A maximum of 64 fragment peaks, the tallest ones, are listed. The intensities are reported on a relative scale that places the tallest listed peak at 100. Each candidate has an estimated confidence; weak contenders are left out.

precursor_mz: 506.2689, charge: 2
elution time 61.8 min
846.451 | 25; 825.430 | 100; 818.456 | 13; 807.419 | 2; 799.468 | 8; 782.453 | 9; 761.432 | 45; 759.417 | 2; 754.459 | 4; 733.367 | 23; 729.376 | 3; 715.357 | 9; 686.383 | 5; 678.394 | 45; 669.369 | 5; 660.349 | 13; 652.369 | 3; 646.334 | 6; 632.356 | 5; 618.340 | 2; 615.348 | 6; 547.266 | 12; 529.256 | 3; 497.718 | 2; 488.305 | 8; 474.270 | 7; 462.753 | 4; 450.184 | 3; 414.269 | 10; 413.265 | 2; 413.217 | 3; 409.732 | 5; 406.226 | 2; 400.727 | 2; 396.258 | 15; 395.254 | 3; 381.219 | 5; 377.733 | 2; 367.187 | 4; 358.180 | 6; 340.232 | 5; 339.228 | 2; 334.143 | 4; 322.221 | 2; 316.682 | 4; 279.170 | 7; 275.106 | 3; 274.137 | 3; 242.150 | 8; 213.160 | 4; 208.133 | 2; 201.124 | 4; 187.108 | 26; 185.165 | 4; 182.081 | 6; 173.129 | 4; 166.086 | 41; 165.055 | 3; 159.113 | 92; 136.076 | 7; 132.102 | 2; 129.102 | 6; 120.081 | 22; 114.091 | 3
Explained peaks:
166.086	y1
279.170	y2
678.394	y6
825.430	y7
413.217	y7++
462.753	y8++
187.108	b2
334.143	b3
547.266	b5
274.137	b5++
646.334	b6
733.367	b7
367.187	b7++
846.451	b8
761.432	y7-CH4SO
807.419	y7-H2O
381.219	y7-CH4SO++
529.256	b5-H2O
669.369	b7-CH4SO
715.357	b7-H2O
358.180	b7-H2O++
782.453	b8-CH4SO
159.113	a2
618.340	a6
818.456	a8
474.270	precursor-CH4SO++
173.129	internal-SL-CO
201.124	internal-SL
120.081	immonium F
Leading candidate: SVM(ox)GRVSLF (confidence 0.99)
Mods: oxidation on M3 | Bonds covered: 7 of 8 | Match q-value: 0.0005 | From protein: Retinol dehydrogenase 16 (RDH16, O75452) | Position in protein: 164-172 | Species: Homo sapiens | Measured neutral mass: 1010.523 Da | Order not shown by the fragments: G4-R5

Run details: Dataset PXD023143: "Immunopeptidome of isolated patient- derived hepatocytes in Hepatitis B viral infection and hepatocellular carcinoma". The sample material stems from Homo sapiens. Conditions of this sample: extract: HLA-I bound peptides (immunoprecipitation). No protease step here; the peptides were measured undigested. Mass spectrometer Orbitrap Fusion Lumos, fragmentation HCD.